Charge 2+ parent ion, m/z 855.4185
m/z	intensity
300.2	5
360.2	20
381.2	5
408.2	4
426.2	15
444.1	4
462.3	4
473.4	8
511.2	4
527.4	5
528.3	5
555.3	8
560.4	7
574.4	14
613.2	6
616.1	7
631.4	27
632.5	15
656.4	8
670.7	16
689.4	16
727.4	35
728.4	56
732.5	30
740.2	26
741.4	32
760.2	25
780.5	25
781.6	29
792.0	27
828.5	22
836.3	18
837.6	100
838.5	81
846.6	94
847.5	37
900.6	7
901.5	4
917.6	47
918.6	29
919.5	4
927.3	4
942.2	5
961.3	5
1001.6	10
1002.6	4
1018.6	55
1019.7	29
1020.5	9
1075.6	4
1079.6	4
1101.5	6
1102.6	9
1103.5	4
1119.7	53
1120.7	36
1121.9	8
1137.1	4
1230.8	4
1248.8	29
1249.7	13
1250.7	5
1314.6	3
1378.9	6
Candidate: SGSTEETTANTGTIGKR
Certainty: very high, 99%
Modified residues: none | Elemental formula: C67H116N22O30 | Calculated monoisotopic mass: 1708.8228 Da | Matched intensity: 43% | Cleavages seen: 11 of 16 | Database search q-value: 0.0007 | Protein: Transcription initiation factor TFIID subunit 14 (TAF14, P35189) | Protein's organism: Saccharomyces cerevisiae | Measured neutral mass: 1708.822 Da | Residues the ladder does not order: S1-S3, A9-N10, G15-R17
Peak identities: 1018.6 [y(10)]; 1119.7 [y(11)]; 917.6 [y(9)]; 1120.7 [y(11) isotope]; 732.5 [y(7)]; 1019.7 [y(10) isotope]; 1248.8 [y(12)]; 918.6 [y(9) isotope]; 631.4 [y(6)]; 740.2 [y(14)^2+]; 828.5 [y(8)-18]; 360.2 [y(3)]; 689.4 [y(13)^2+]; 632.5 [y(6) isotope]; 574.4 [y(5)]; 1249.7 [y(12) isotope]; 1001.6 [y(10)-17]; 1102.6 [y(11)-17]; 473.4 [y(4)]; 560.4 [y(11)^2+]; 900.6 [y(9)-17]; 1103.5 [y(11)-17 isotope]; 1079.6 [b(11)]; 1230.8 [y(12)-18]; 1002.6 [y(10)-17 isotope]; 444.1 [b(5)-18]; 901.5 [y(9)-17 isotope]; 462.3 [b(5)]

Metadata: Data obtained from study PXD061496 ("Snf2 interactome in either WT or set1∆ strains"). Organism: Saccharomyces cerevisiae. The study asks whether the histone H3K4 methyltransferase complex SET1C/COMPASS interacts with and methylates the SWI/SNF remodeler subunit Snf2 in vivo. GFP-tagged Snf2 was affinity-purified with GFP nanobodies from wild-type and set1 deletion yeast strains (three biological replicates each, plus untagged controls), and co-purifying proteins and modifications were identified by LC-MS/MS. The sample: material: Snf2-GFP affinity purification; extract: GFP nanobody pull-down, in-gel trypsin digest. The peptides result from digestion with trypsin. MS instrument: Orbitrap Fusion. The fragment scans are low resolution (about ±0.5 m/z).